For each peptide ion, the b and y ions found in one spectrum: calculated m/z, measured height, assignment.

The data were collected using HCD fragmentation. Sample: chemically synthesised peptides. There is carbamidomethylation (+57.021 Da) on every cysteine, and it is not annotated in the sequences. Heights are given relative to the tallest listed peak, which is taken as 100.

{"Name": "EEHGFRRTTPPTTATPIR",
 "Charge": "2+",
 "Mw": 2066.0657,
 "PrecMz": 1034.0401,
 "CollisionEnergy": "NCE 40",
 "mzs": [175.119, 288.203, 385.256, 396.151, 453.173, 486.303, 557.341, 600.241, 656.373, 658.388, 734.423, 755.873, 756.342, 807.957, 836.468, 841.916, 856.489, 890.442, 904.998, 912.443, 946.984, 953.541, 969.519, 1054.589, 1155.637],
 "intensities": [100, 3, 41, 33, 18, 11, 11, 10, 4, 7, 5, 3, 25, 3, 3, 7, 8, 3, 18, 10, 13, 62, 15, 17, 21],
 "ion": ["y1", "y2", "y3", "b3", "b4", "y4", "y5", "b5", "y12^2", "y6", "y13^2", "b13^2", "b6", "y14^2", "y15^2", "b15^2", "y8", "b16^2", "y16^2", "b7", "b17^2", "y9", "y17^2", "y10", "y11"]}

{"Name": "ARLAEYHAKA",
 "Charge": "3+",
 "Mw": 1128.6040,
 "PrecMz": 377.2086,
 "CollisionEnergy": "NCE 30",
 "mzs": [213.627, 218.150, 228.146, 271.158, 289.187, 295.158, 341.230, 412.267, 421.219, 426.246, 451.740, 456.738, 520.785, 529.791, 541.309, 589.309, 704.373, 718.352, 789.389, 841.432, 912.469],
 "intensities": [25, 23, 22, 2, 27, 17, 24, 51, 37, 31, 2, 14, 8, 32, 100, 7, 47, 3, 2, 7, 3],
 "ion": ["y4^2", "y2", "b2", "b5^2", "y3", "y5^2", "b3", "b4", "b7^2", "y4", "y8^2", "b8^2", "b9^2", "y9^2", "b5", "y5", "b6", "y6", "y7", "b7", "b8"]}

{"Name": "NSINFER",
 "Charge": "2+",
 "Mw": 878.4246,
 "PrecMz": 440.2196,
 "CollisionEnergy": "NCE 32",
 "mzs": [175.119, 202.082, 304.162, 315.166, 451.230, 565.273, 678.357, 765.389],
 "intensities": [29, 23, 8, 7, 23, 100, 50, 16],
 "ion": ["y1", "b2", "y2", "b3", "y3", "y4", "y5", "y6"]}

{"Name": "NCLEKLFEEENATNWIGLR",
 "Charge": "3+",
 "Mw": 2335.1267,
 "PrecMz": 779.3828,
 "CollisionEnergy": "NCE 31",
 "mzs": [175.119, 275.081, 288.203, 345.224, 388.165, 430.243, 458.309, 517.208, 517.752, 582.274, 644.388, 645.302, 646.795, 703.816, 739.335, 758.431, 789.859, 859.478, 905.455, 910.471, 930.516, 939.920, 974.992, 1031.534, 1034.498, 1044.558, 1163.540, 1173.601, 1292.583, 1302.644, 1406.626, 1431.686, 1578.755],
 "intensities": [25, 73, 9, 89, 28, 3, 57, 21, 3, 7, 55, 4, 8, 7, 15, 82, 2, 100, 18, 4, 40, 3, 4, 8, 13, 37, 9, 12, 7, 5, 2, 4, 2],
 "ion": ["y1", "b2", "y2", "y3", "b3", "y7^2", "y4", "b4", "b8^2", "b9^2", "y5", "b5", "b10^2", "b11^2", "b12^2", "y6", "b13^2", "y7", "b7", "y15^2", "y8", "b15^2", "y16^2", "y17^2", "b8", "y9", "b9", "y10", "b10", "y11", "b11", "y12", "y13"]}